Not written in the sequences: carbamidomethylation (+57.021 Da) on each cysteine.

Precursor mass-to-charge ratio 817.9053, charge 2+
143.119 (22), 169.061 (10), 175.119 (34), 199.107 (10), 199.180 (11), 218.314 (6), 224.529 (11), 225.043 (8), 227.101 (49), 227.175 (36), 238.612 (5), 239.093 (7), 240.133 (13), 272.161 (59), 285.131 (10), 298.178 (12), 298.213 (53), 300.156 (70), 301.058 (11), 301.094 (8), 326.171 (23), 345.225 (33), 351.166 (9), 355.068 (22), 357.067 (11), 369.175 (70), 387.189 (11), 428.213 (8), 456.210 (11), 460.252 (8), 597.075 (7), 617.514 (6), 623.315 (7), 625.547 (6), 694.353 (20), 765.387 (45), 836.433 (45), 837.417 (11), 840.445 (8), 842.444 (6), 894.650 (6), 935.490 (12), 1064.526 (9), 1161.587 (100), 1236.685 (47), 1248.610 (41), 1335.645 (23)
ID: (ac)-SGLSSPEVAAAYDAVR
Estimated probability: 99%
Formula: C70H111N19O26
Mass error: +0.8 ppm
Matched intensity: 66%
Bonds covered: 12 of 15
Protein: ADF-H domain-containing protein (BJF96_g522, A0A2J8E0R0)
Location: 2-17
Precursor neutral mass: 1633.796 Da
Peak identities:
ion	m/z
y1	175.119
y3	345.225
y4	460.252
y5	623.315
y6	694.353
y7	765.387
y8	836.433
y9	935.490
y10	1064.526
y11	1161.587
y12	1248.610
y13	1335.645
b3	300.156
b4	387.189
b2-H2O	169.061
b4-H2O	369.175
b5-H2O	456.210
a3	272.161
internal PE-CO	199.107
internal PE	227.101
internal PEV	326.171

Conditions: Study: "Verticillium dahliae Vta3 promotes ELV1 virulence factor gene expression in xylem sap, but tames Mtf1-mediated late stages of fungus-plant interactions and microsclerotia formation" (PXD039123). Sample origin: Verticillium dahliae JR2. Sample details: strain: JR2; material: mycelium; medium: potato dextrose medium; time: 5 days growth; extract: GFP-Trap pull-down eluate. The digest was prepared with trypsin. The instrument used was Q Exactive HF. Processing: isotope clusters collapsed and converted to charge 1; other peaks left as measured.